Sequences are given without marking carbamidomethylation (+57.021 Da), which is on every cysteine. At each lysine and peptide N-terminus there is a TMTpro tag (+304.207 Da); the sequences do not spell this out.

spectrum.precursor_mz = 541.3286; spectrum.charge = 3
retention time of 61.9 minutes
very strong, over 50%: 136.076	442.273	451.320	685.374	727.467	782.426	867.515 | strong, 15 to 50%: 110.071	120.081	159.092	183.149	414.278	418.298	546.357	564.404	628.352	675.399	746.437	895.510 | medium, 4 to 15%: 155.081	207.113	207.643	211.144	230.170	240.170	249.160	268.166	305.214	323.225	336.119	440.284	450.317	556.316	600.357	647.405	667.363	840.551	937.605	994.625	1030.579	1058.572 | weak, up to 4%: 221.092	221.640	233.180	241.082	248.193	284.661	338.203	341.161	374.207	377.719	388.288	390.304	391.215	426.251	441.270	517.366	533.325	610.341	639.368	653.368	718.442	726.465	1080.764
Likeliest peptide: HWGPIYIK, probability 99%
Mods: only the fixed ones | Calculated mass: 1620.9637 Da | Precursor mass error: +0.1 ppm | Intensity explained: 76% | Backbone bonds with an ion: 7 of 7 | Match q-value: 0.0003 | Source protein: Stonin-2 (Ston2, D4AB66) | Protein positions: 442-449 | Measured neutral mass: 1620.964 Da
Peak annotations: 110.071 -> H immonium; 136.076 -> Y immonium; 155.081 -> GP internal; 159.092 -> W immonium; 183.149 -> PI-CO internal; 211.144 -> PI internal; 221.640 -> b1++; 268.166 -> GPI internal; 305.214 -> intact tag; 341.161 -> WGP internal; 374.207 -> PIY internal; 414.278 -> a1; 442.273 -> b1; 451.320 -> y1; 564.404 -> y2; 600.357 -> a2; 610.341 -> b2-H2O; 628.352 -> b2; 667.363 -> b3-H2O; 685.374 -> b3; 727.467 -> y3; 782.426 -> b4; 840.551 -> y4; 867.515 -> a5; 895.510 -> b5; 937.605 -> y5; 994.625 -> y6; 1030.579 -> a6; 1058.572 -> b6

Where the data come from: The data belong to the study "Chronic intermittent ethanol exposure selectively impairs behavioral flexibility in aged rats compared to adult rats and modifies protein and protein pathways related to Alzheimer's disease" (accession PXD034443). The sample comes from Rattus norvegicus. Conditions of this sample: material: hippocampus; time: young adult (8 weeks old at start); tmt mix: ethanol gavage and water gavage rats; fraction: 20. Proteins were digested with trypsin. The mass spectrometer used for acquisition was Q Exactive HF.